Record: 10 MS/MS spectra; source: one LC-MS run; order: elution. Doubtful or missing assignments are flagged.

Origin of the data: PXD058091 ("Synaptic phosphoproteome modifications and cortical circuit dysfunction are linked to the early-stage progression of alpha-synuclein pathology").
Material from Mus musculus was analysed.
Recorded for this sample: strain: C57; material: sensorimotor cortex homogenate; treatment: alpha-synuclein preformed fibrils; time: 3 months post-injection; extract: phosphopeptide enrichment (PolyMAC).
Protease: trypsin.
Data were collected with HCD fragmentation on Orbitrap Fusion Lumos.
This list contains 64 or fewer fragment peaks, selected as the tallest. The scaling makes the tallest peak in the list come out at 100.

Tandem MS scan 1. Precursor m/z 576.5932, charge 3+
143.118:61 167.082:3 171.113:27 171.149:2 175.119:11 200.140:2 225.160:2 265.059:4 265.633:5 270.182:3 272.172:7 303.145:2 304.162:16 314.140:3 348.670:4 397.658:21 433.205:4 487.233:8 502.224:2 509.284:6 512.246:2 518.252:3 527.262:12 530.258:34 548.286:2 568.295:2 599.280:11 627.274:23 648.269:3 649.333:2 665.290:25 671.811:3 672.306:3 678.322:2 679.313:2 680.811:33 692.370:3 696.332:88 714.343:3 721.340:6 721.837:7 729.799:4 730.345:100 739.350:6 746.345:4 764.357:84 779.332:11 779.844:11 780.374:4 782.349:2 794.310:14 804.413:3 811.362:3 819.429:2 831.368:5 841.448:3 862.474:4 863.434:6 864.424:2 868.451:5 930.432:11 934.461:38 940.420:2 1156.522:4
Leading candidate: AVVYRETDPS(ph)PEER, probability 99%
Theoretical neutral mass: 1726.7563 Da | Mass error: +0.8 ppm | Share of listed intensity explained: 63%
Identified fragments:
175.119	y1
304.162	y2
433.205	y3
530.258	y4
265.633	y4²⁺
794.310	y6
397.658	y6²⁺
648.269	y10²⁺
729.799	y11²⁺
779.332	y12²⁺
171.113	b2
270.182	b3
934.461	b8
512.246	y4-H2O
599.280	y5-H3PO4
696.332	y6-H3PO4
348.670	y6-H3PO4²⁺
811.362	y7-H3PO4
680.811	y11-H3PO4²⁺
730.345	y12-H3PO4²⁺
143.118	a2
265.059	internal PS(ph)
502.224	internal RETD
548.286	internal VYRE

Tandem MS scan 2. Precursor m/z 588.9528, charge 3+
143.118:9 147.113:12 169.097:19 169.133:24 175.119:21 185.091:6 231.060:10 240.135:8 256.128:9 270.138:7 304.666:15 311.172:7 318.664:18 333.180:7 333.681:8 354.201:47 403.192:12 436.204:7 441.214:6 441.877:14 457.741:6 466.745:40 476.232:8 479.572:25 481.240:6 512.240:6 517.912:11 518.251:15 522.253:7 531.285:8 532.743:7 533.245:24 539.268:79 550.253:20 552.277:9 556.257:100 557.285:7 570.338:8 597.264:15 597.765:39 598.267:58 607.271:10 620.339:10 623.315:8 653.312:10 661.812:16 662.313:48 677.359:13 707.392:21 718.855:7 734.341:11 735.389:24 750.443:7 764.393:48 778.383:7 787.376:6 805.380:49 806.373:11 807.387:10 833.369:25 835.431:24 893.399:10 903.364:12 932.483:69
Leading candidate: NRQGT(ph)PVPASGPAAAYK, probability 99%
Theoretical neutral mass: 1763.8356 Da | Mass error: +0.6 ppm | Share of listed intensity explained: 33%
Identified fragments:
147.113	y1
620.339	y6
677.359	y7
764.393	y8
835.431	y9
932.483	y10
466.745	y10²⁺
833.369	b7
457.741	y10-H2O²⁺
539.268	b5-H3PO4
270.138	b5-H3PO4²⁺
318.664	b6-H3PO4²⁺
735.389	b7-H3PO4
240.135	internal PAA
256.128	internal PAS
311.172	internal PAAA
481.240	internal PASGPA

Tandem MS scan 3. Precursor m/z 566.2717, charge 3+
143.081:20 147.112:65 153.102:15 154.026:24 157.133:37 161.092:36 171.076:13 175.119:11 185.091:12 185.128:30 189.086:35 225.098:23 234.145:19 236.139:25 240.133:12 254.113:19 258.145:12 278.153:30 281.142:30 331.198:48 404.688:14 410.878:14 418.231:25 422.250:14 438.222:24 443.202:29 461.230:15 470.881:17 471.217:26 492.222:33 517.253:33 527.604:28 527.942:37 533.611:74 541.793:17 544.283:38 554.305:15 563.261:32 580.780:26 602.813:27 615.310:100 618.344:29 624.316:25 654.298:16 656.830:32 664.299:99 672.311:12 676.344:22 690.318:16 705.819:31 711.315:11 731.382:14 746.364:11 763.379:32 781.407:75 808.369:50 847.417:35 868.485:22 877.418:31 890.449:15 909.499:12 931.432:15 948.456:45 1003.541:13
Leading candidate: HSTPS(ph)PTKYSLSPSK, probability 50% or HST(ph)PSPTKYSLSPSK, probability 45%
These differ only in where the modification sits.
Identified fragments, taking the likeliest candidate:
147.112	y1
234.145	y2
331.198	y3
418.231	y4
618.344	y6
781.407	y7
909.499	y8
554.305	y10²⁺
225.098	b2
731.382	y14-H3PO4²⁺
492.222	b5-H3PO4
690.318	b7-H3PO4
533.611	precursor-H3PO4³⁺

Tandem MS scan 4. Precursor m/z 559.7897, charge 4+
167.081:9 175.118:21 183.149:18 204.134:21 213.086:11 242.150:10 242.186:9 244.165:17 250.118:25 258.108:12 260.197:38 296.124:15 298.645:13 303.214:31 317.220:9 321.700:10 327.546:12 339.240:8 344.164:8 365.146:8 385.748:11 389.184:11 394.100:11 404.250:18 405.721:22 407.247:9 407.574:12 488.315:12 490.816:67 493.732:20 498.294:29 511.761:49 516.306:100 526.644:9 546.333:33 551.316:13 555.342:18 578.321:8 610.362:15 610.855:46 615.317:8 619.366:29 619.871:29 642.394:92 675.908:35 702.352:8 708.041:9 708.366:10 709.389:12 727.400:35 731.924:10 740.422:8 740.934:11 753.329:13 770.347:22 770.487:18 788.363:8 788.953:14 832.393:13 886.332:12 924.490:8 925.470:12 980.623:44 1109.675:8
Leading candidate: NYKSS(ph)PEIQEPIKPLEKR, probability 75% or NYKS(ph)SPEIQEPIKPLEKR, probability 20%
These differ only in where the modification sits.
Identified fragments, taking the likeliest candidate:
175.118	y1
303.214	y2
642.394	y5
321.700	y5²⁺
770.487	y6
385.748	y6²⁺
980.623	y8
490.816	y8²⁺
327.546	y8³⁺
1109.675	y9
555.342	y9²⁺
619.366	y10²⁺
675.908	y11²⁺
740.422	y12²⁺
788.953	y13²⁺
708.041	y17³⁺
886.332	b7
546.333	y9-H2O²⁺
610.362	y10-H2O²⁺
610.855	y10-NH3²⁺
389.184	b3-NH3
788.363	b7-H3PO4
250.118	a2
242.150	internal IQ
242.186	internal IK
258.108	internal QE
339.240	internal PIK
394.100	internal S(ph)PE
619.871	y10²⁺ isotope

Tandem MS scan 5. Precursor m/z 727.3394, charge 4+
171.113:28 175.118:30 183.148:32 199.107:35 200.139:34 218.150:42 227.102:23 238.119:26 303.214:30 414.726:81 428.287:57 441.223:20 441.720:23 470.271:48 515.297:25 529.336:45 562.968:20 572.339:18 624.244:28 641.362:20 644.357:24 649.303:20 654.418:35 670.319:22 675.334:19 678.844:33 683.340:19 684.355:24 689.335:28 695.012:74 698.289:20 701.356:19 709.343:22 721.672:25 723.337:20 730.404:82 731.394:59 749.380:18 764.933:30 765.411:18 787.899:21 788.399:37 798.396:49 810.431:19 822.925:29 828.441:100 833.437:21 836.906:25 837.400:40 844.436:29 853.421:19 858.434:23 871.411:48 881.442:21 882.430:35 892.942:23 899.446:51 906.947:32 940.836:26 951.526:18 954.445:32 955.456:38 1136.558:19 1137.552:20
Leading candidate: TPEKLDNTPAS(ph)PPRS(ph)PTEPSDTPIAK, probability 90% or TPEKLDNTPAS(ph)PPRSPT(ph)EPSDTPIAK, probability 10%
These differ only in where the modification sits.
Theoretical neutral mass: 2905.3148 Da | Mass error: +4.7 ppm | Share of listed intensity explained: 45%
Identified fragments, taking the likeliest candidate:
218.150	y2
428.287	y4
529.336	y5
644.357	y6
731.394	y7
828.441	y8
414.726	y8²⁺
836.906	y15²⁺
199.107	b2
684.355	b6
798.396	b7
899.446	b8
200.139	y2-H2O
810.431	y8-H2O
871.411	y16-H3PO4²⁺
955.456	y18-H3PO4²⁺
881.442	b8-H2O
882.430	b8-NH3
441.223	b8-H2O²⁺
441.720	b8-NH3²⁺
1136.558	b11-H3PO4
171.113	a2
227.102	internal PE
1137.552	b11-H3PO4 isotope

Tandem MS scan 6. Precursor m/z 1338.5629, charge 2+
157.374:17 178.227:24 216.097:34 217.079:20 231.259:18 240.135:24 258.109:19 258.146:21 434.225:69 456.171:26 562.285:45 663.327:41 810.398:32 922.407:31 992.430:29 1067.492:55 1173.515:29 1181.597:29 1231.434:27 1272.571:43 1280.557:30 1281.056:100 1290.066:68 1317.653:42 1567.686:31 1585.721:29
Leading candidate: SQS(ph)EEQSEASSEHLEQFTQSAEK, probability 30% or SQSEEQSEAS(ph)SEHLEQFTQSAEK, probability 25% or SQSEEQS(ph)EASSEHLEQFTQSAEK, probability 20% or SQSEEQSEASS(ph)EHLEQFTQSAEK, probability 10%
These differ only in where the modification sits.
Identified fragments, taking the likeliest candidate:
434.225	y4
562.285	y5
663.327	y6
810.398	y7
1067.492	y9
1317.653	y11
216.097	b2
258.146	y2-H2O

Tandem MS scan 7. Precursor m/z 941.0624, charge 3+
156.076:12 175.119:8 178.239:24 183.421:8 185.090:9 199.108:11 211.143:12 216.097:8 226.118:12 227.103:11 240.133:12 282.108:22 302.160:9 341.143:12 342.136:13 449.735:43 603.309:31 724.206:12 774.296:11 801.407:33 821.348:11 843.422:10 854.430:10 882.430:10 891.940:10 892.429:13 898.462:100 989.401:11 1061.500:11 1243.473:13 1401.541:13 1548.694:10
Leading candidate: SSPSSSLS(ph)PGSGGTDSDSSYPPTPTTER, probability 15% or SS(ph)PSSSLSPGSGGTDSDSSYPPTPTTER, probability 15%
These differ only in where the modification sits.
Identified fragments, taking the likeliest candidate:
175.119	y1
603.309	y5
302.160	y5²⁺
801.407	y7
898.462	y8
449.735	y8²⁺
341.143	b4-H2O
185.090	internal SP
199.108	internal PT
216.097	internal GGT

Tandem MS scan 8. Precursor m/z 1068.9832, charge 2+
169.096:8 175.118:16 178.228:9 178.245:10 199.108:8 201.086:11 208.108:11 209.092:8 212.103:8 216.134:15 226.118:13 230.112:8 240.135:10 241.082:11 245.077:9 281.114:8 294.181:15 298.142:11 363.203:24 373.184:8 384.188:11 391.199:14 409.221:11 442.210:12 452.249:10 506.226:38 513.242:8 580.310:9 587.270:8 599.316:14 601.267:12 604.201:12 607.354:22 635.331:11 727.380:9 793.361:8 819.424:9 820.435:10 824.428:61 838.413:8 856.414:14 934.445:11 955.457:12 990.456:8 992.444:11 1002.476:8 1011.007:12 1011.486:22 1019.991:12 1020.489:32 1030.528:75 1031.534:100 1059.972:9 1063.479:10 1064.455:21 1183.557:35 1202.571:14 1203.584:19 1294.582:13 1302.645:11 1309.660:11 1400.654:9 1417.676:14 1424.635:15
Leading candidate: SKSGS(ph)GLQEPMMPFGASAFK, probability 40% or SKS(ph)GSGLQEPMMPFGASAFK, probability 40% or S(ph)KSGSGLQEPMMPFGASAFK, probability 10%
These differ only in where the modification sits.
Identified fragments, taking the likeliest candidate:
294.181	y2
452.249	y4
580.310	y6
727.380	y7
824.428	y8
955.457	y9
1183.557	y11
216.134	b2
1294.582	y12-H2O
199.108	b2-NH3
599.316	b7-H3PO4
856.414	b9-H3PO4
1019.991	precursor-H3PO4²⁺
1059.972	precursor-H2O²⁺
212.103	internal ASA-H2O
230.112	internal ASA
373.184	internal PFGA

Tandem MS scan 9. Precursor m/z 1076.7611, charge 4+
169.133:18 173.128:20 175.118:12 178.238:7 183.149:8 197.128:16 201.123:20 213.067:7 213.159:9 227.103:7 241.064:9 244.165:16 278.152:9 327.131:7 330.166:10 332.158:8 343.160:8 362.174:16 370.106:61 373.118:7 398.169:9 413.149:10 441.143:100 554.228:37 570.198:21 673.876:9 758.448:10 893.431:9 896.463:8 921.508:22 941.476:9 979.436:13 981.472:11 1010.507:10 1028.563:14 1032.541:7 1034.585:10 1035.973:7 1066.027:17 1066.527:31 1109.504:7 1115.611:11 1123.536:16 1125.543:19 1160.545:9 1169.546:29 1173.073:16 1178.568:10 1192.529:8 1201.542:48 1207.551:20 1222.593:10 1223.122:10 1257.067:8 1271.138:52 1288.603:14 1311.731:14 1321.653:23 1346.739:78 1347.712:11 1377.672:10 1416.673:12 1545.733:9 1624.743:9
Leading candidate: SLEPC(cam)DNT(ph)PIIDNITPVVDGISAEKEKYDEEITSLYR, probability 90%
Theoretical neutral mass: 4303.0131 Da | Mass error: +0.5 ppm | Share of listed intensity explained: 29%
Identified fragments:
175.118	y1
1010.507	y8
1125.543	y9
1288.603	y10
1416.673	y11
1545.733	y12
1066.027	y18²⁺
1123.536	y19²⁺
1173.073	y20²⁺
1222.593	y21²⁺
1271.138	y22²⁺
1321.653	y23²⁺
201.123	b2
330.166	b3
893.431	y14-NH3²⁺
1109.504	b10-H3PO4
173.128	a2
343.160	internal IDN
373.118	internal PC(cam)D
1066.527	y18²⁺ isotope

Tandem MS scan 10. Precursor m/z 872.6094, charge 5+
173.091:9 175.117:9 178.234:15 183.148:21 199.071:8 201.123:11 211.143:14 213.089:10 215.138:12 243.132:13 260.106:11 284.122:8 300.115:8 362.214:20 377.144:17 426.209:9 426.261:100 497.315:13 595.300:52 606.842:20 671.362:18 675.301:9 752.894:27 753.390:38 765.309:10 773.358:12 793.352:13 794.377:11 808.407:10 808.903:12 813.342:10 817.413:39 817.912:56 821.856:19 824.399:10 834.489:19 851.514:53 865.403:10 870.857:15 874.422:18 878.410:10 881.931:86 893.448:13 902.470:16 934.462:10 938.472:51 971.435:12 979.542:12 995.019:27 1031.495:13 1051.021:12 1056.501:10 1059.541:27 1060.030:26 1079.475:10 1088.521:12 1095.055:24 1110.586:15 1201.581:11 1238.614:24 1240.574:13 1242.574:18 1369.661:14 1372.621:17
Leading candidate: LPPIHQFS(ph)IES(ph)DTDLSETAELIEEYEVFDPTRPRPK, probability 35% or LPPIHQFS(ph)IESDT(ph)DLSETAELIEEYEVFDPTRPRPK, probability 25% or LPPIHQFS(ph)IESDTDLS(ph)ETAELIEEYEVFDPTRPRPK, probability 20% or LPPIHQFS(ph)IESDTDLSET(ph)AELIEEYEVFDPTRPRPK, probability 5%
These differ only in where the modification sits.
Identified fragments, taking the likeliest candidate:
497.315	y4
851.514	y7
426.261	y7²⁺
606.842	y10²⁺
671.362	y11²⁺
752.894	y12²⁺
817.413	y13²⁺
881.931	y14²⁺
938.472	y15²⁺
995.019	y16²⁺
1059.541	y17²⁺
1095.055	y18²⁺
211.143	b2
1242.574	b10
1372.621	b34³⁺
834.489	y7-NH3
808.407	y13-H2O²⁺
808.903	y13-NH3²⁺
1051.021	y17-NH3²⁺
1201.581	y20-NH3²⁺
821.856	b14-H3PO4²⁺
183.148	a2
173.091	internal TA
201.123	internal LS
215.138	internal IE-CO
243.132	internal IE
753.390	y12²⁺ isotope
817.912	y13²⁺ isotope